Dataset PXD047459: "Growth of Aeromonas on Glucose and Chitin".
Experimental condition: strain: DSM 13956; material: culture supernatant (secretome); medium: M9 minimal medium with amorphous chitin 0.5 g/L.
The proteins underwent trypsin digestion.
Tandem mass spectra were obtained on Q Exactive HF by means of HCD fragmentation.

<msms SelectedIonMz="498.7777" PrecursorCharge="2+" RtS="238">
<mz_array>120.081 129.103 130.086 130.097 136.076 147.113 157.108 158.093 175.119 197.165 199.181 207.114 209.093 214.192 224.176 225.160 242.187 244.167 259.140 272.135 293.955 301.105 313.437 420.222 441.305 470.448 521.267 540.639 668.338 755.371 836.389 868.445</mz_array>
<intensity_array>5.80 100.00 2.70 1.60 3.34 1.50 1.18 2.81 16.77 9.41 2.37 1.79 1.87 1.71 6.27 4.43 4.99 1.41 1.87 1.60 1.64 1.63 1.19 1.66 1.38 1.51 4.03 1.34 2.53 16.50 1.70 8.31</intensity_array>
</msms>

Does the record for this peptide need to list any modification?
Negative.

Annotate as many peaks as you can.
y_1 175.119
y_4 420.222
y_5 521.267
y_6 668.338
y_7 755.371
b_2 242.187
y_1-H2O 157.108
y_1-NH3 158.093
y_2-NH3 259.140
b_2-H2O 224.176
b_2-NH3 225.160
a_2 214.192
imm F 120.081

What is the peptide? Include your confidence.
KLSFTGSTR (prob. 0.99)

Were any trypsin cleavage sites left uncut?
The sequence shows 1: after K1.